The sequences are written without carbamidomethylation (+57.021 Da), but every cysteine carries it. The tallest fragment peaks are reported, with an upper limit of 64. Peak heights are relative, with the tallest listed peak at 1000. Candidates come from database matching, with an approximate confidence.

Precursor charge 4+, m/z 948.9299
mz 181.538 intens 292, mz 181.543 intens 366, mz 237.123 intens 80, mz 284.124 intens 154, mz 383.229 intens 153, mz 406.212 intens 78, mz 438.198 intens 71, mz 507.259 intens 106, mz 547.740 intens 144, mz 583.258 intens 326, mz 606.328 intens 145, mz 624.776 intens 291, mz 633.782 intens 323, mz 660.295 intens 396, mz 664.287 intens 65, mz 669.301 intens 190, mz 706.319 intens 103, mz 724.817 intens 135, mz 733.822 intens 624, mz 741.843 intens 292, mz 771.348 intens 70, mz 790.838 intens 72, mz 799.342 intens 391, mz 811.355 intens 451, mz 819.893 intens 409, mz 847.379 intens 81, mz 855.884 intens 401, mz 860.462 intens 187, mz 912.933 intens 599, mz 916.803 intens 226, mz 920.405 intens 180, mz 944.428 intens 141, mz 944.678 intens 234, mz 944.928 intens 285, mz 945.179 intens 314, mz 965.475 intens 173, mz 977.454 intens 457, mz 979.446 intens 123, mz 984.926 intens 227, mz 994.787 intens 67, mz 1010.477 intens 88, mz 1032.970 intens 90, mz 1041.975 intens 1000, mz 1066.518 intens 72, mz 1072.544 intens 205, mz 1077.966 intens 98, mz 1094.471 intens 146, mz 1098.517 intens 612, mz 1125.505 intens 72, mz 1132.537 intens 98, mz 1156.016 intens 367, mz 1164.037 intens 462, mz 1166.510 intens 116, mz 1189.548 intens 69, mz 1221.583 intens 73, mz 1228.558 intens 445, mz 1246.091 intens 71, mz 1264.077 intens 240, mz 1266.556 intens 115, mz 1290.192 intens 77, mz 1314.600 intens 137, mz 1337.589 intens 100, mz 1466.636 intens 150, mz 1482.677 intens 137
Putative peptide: SCRPYFPADATAEMLEEWRPLM[+15.9949]CPFDVTMQK
Conf.: 0.99
Modifications: oxidation on M22
Formula: C166H250N42O50S5
Mass error: -0.3 ppm
Intensity explained: 83%
Protein match: Proteasome activator complex subunit 4 (PSME4, Q14997)
Measured neutral mass: 3791.690 Da
Interpreted peaks: int. PAD at 284.124; y3 at 406.212; y4 at 507.259; b9²⁺ at 547.740; b10²⁺ at 583.258; y5 at 606.328; b11-H2O²⁺ at 624.776; b11²⁺ at 633.782; b12-H2O²⁺ at 660.295; b5 at 664.287; b12²⁺ at 669.301; b13-H2O²⁺ at 724.817; b13²⁺ at 733.822; y12²⁺ at 741.843; b14²⁺ at 799.342; b6 at 811.355; y13²⁺ at 819.893; b15²⁺ at 855.884; y14²⁺ at 912.933; b16²⁺ at 920.405; precursor-H2O⁴⁺ at 944.428; precursor-NH3⁴⁺ at 944.678; precursor-NH3⁴⁺ M+1 at 944.928; precursor-NH3⁴⁺ M+2 at 945.179; y8 at 965.475; y15²⁺ at 977.454; b8 at 979.446; b17²⁺ at 984.926; y25³⁺ at 994.787; y16-H2O²⁺ at 1032.970; y16²⁺ at 1041.975; y17-CH4SO²⁺ at 1066.518; b18²⁺ at 1077.966; b9 at 1094.471; y17²⁺ at 1098.517; y9 at 1125.505; b19²⁺ at 1156.016; y18²⁺ at 1164.037; y19²⁺ at 1228.558; y20²⁺ at 1264.077; b11 at 1266.556; y21²⁺ at 1314.600; b12 at 1337.589; b13 at 1466.636; y12 at 1482.677

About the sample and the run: Sampled organism(s): Homo sapiens. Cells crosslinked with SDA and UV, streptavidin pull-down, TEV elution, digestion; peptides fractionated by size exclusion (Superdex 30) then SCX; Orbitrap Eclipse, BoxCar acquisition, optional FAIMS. Recorded for this sample: treatment: in situ SDA crosslinking with UV; fraction: SEC fraction 5. The digest was prepared with trypsin. Recorded on Orbitrap Eclipse.